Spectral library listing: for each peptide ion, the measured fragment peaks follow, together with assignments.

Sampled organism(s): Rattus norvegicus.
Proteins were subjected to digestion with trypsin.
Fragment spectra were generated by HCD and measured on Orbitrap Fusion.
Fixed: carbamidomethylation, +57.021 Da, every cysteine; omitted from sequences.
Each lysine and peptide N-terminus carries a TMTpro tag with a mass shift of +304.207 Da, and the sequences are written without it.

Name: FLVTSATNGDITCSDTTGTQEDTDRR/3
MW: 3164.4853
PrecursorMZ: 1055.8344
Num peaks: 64
138.055 5
173.497 13
173.502 14
175.119 39 y1+
230.170 21
233.180 12
263.106 13
271.188 9
274.151 7 y4++
305.215 25 whole tag
313.209 17 y2-H2O+
314.194 12 y2-NH3+
323.225 5
331.220 69 y2+
391.263 5
404.283 6
408.750 10
419.258 25
424.288 13 a1+
451.320 16
452.283 37 b1+
487.262 5
512.802 5
529.284 15 y4-H2O+
530.268 6 y4-NH3+
538.331 12
547.295 23 y4+
565.367 41 b2+
566.326 17
631.291 6 y11-H2O++
640.297 60 y11++
652.373 11
662.320 5 y5+
664.435 34 b3+
680.368 77
741.325 5 y13++
765.458 26
765.490 5 b4+
770.939 12
793.452 100
834.504 9 b5-H2O+
852.514 10 b5+
905.542 9 b6-H2O+
908.466 5
923.553 7 b6+
928.407 43 y16++
955.563 9
974.526 9
991.552 45
1022.550 7
1023.552 8
1024.600 8 b7+
1038.525 6
1041.496 8
1049.830 18 p-H2O+++
1060.464 8 y9-NH3+
1161.516 6 y10-NH3+
1251.535 7 y23++
1279.587 7 y11+
1301.070 8 y24++
1310.695 10 b10+
1357.615 10 y25++
1497.187 10
1502.681 8
Reliability: 0.99

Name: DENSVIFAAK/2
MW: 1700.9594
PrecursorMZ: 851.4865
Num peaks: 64
120.081 12 immonium F
136.076 16
159.092 7
173.149 10
173.496 11
173.501 68
175.119 31
179.170 9
212.103 7
230.170 72
232.177 19
233.180 32
267.101 17
305.215 69 whole tag
323.225 19
348.257 28
376.252 10
385.218 12
388.288 22
390.304 8
392.247 11 a1+
406.262 8
418.299 8
419.257 21
420.242 50 b1+
434.257 13
442.274 7
451.320 100 y1+
468.277 14
491.307 8
492.265 13
519.310 18
521.289 7 a2+
522.357 42 y2+
538.352 7
548.373 10
549.284 15 b2+
556.795 7
593.394 27 y3+
618.379 15
619.381 30
637.824 9
663.327 14 b3+
678.376 15
720.428 8
722.363 7 a4+
732.348 11 b4-H2O+
740.463 43 y4+
750.359 46 b4+
787.508 15
805.517 7
819.487 8
821.433 24 a5+
831.416 18 b5-H2O+
842.479 9 p-H2O++
849.427 61 b5+
853.545 24 y5+
934.512 7 a6+
962.512 36 b6+
1029.544 8
1109.581 22 b7+
1180.615 15 b8+
1541.828 12
1545.842 16
Reliability: 0.99

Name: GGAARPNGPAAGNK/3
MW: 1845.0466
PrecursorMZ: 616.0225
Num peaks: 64
173.497 12
173.502 10
175.119 9
230.170 22
232.177 5
233.180 9
288.203 6
305.215 22 whole tag
321.155 7
359.220 10 b5++
362.236 5 b1+
412.694 8
451.320 17 y1+
455.270 27
466.280 20
484.764 8 b8-NH3++
490.294 15 b3+
537.299 7
567.325 7
568.294 15
577.322 8 b10++
607.826 5
622.384 19 y3+
693.421 22 y4+
698.371 5 b13++
700.405 28 b5-NH3+
707.379 20
717.431 6 b5+
764.456 7 y5+
771.426 7
771.928 7
807.444 5
808.948 16
834.449 5
834.949 14
836.456 11
836.958 16
837.458 22
842.962 24
843.462 62
845.468 66
845.970 100
918.534 6 y7+
968.517 5 b8-NH3+
974.508 6
1129.625 11 y9+
1454.743 5
1461.766 6
1462.770 7
1513.776 5
1515.781 6
1517.781 8
1518.788 10
1520.793 9
1523.778 26
1525.778 28
1529.795 6
1531.799 29
1533.806 31
1535.812 38
1537.814 41
1554.781 5
1563.801 11
1566.815 8
Reliability: 0.99

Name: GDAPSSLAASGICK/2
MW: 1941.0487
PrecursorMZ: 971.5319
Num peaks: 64
173.499 29
179.170 7
230.170 56
232.177 11
233.180 32
305.215 52 whole tag
362.236 23 b1+
362.272 6
378.267 7
388.288 16
406.262 44
451.320 75 y1+
465.299 9
475.284 11
477.263 100 b2+
487.222 6
493.294 56
520.305 12 a3+
548.300 48 b3+
562.352 9
580.363 33
611.351 44 y2+
675.436 16
693.446 14
703.431 23
724.435 8 y3+
732.386 8 b5+
763.458 9
780.479 12
781.456 20 y4+
786.468 12
801.406 7 b6-H2O+
804.427 7
819.416 12 b6+
850.467 8
868.488 20 y5+
887.515 12
892.517 13
915.509 32
931.032 8
932.500 13 b7+
939.525 15 y6+
940.037 67
963.027 6 p-NH3++
964.564 77
979.508 13
1003.538 17 b8+
1004.541 17 b8+ M+1
1010.561 12 y7+
1011.563 14 y7+ M+1
1074.573 11 b9+
1075.584 16
1093.606 12
1162.609 7
1176.643 11
1219.630 8
1332.717 9
1386.779 18
1395.766 18
1466.803 14
1718.930 11
1723.947 11
1781.920 15
1785.932 13
Reliability: 0.99

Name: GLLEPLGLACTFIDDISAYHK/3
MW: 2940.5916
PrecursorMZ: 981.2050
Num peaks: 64
120.081 9 immonium F
122.626 4
164.139 4
164.735 4
173.502 38
175.119 4
183.149 11
197.316 4
219.226 4
222.672 5
224.541 4
228.380 5
230.170 10
232.075 5 AC internal
235.171 5
235.704 5
244.075 6
249.124 6 TF internal
250.984 5
267.595 4
268.165 19 PLG internal
289.706 5
294.693 26 y2++
305.215 10 whole tag
308.633 5
323.983 5
362.236 10 b1+
388.287 8
407.754 12
447.325 6 a2+
450.760 7
451.320 45 y1+
453.290 6
455.259 9 y5++
464.295 8
475.320 21 b2+
492.806 41
510.293 6
548.961 5
549.348 12
584.867 10
588.378 39 y2+
588.404 27 b3+
601.328 6
619.335 5
623.406 9
660.895 9
689.451 7 a4+
717.446 100 b4+
743.368 7
751.441 20 y3+
822.479 11 y4+
909.510 25 y5+
927.582 11 b6+
984.604 30 b7+
992.362 5
1007.957 6
1022.594 11 y6+
1097.687 16 b8+
1100.683 6
1121.122 6
1168.724 20 b9+
1252.650 10 y8+
1365.736 7 y9+
Reliability: 0.99

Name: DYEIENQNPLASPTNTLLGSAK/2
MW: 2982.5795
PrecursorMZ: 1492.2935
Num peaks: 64
138.055 10
173.496 6
173.501 45
183.149 6
204.087 6
230.170 30
232.177 6
233.180 11
305.214 28 whole tag
322.240 5
327.130 9
351.203 5
367.234 5
369.213 5 PLAS internal
376.288 6
388.288 8
395.229 12
396.188 7
404.283 15
414.198 8 PTNT internal
420.241 66 b1+
451.320 73 y1+
461.304 8
466.302 6
483.256 4
494.297 12
522.357 30 y2+
527.282 7 PTNTL internal
529.261 13
555.309 8 a2+
574.388 8
583.304 22 b2+
609.389 31 y3+
648.399 6 y4-H2O+
665.407 6
666.410 87 y4+
684.352 20 a3+
688.431 13
712.347 100 b3+
779.494 35 y5+
797.436 11 a4+
825.431 39 b4+
851.493 12
892.578 12 y6+
926.478 6 a5+
951.559 5
954.473 35 b5+
979.552 27
993.625 16 y7+
1022.551 15
1040.521 7 a6+
1047.568 8
1068.516 15 b6+
1069.518 19 b6+ M+1
1085.541 12
1108.669 5
1196.574 20 b7+
1282.622 5 a8+
1293.592 9 b8-NH3+
1305.769 23 y10+
1310.617 29 b8+
1392.806 7 y11+
1408.677 5
1504.726 5
Reliability: 0.99